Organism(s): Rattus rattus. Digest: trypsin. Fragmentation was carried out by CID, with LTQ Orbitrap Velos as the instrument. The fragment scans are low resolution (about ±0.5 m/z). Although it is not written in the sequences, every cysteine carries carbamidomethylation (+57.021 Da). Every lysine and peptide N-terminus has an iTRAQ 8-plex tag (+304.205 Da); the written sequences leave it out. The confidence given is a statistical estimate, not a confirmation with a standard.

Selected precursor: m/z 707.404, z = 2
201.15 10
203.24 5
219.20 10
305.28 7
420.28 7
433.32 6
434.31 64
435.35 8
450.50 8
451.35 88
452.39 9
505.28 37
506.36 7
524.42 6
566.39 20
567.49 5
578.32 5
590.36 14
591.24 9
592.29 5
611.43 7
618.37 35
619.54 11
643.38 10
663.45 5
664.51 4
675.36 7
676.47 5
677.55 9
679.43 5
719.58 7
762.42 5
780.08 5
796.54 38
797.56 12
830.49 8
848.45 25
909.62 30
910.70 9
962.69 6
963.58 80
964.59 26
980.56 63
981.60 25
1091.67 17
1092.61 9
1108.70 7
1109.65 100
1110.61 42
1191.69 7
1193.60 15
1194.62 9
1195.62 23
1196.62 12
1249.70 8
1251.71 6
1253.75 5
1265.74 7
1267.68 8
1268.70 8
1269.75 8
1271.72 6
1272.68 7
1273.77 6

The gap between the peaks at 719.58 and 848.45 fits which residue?
The gap is 128.87, which matches glutamate (E), residue mass 129.04.

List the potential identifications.
EALTEDK
How sure: 99%

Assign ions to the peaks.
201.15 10 ?
203.24 5 ?
219.20 10 ?
305.28 7 ?
420.28 7 ?
433.32 6 y1-H2O
434.31 64 b1
435.35 8 b1 iso1
450.50 8 ?
451.35 88 y1
452.39 9 y1 iso1
505.28 37 b2
506.36 7 b2 iso1
524.42 6 ?
566.39 20 y2
567.49 5 y2 iso1
578.32 5 ?
590.36 14 a3
591.24 9 ?
592.29 5 ?
611.43 7 ?
618.37 35 b3
619.54 11 b3 iso1
643.38 10 ?
663.45 5 ?
664.51 4 ?
675.36 7 ?
676.47 5 ?
677.55 9 ?
679.43 5 ?
719.58 7 b4
762.42 5 ?
780.08 5 ?
796.54 38 y4
797.56 12 y4 iso1
830.49 8 b5-H2O
848.45 25 b5
909.62 30 y5
910.70 9 y5 iso1
962.69 6 y6-H2O
963.58 80 b6
964.59 26 b6 iso1
980.56 63 y6
981.60 25 y6 iso1
1091.67 17 ?
1092.61 9 ?
1108.70 7 ?
1109.65 100 ?
1110.61 42 ?
1191.69 7 ?
1193.60 15 ?
1194.62 9 ?
1195.62 23 ?
1196.62 12 ?
1249.70 8 ?
1251.71 6 ?
1253.75 5 ?
1265.74 7 ?
1267.68 8 ?
1268.70 8 ?
1269.75 8 ?
1271.72 6 ?
1272.68 7 ?
1273.77 6 ?